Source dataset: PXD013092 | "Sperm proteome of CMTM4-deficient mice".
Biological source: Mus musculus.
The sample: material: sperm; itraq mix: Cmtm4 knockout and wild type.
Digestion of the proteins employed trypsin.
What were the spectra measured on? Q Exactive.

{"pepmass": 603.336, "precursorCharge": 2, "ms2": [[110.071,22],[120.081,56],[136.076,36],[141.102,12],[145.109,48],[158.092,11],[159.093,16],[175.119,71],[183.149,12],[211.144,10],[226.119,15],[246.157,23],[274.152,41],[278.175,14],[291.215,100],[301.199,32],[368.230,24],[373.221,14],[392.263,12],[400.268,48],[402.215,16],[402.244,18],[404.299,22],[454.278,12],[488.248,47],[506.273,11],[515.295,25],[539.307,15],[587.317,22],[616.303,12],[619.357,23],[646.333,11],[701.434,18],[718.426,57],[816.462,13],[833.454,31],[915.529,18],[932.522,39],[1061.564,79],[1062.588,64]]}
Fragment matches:
175.12  y1
718.43  y6
120.08  F immonium
145.11  tag ion
488.25  b3
274.15  b1
932.52  y8
833.45  y7
368.23  y3-NH3
246.16  a1
619.36  y5
587.32  b4
373.22  b2
454.28  y4-H2O
183.15  int PL-CO
158.09  y1-NH3
211.14  int PL
Assignment: (+144.10)-EVDVFSPLR [99%]
Modifications: an iTRAQ 4-plex tag on the N-terminus | Formula: C52[13C]3H88N13[15N]O16 | Bond coverage: 5 of 8 | Organism: Mus musculus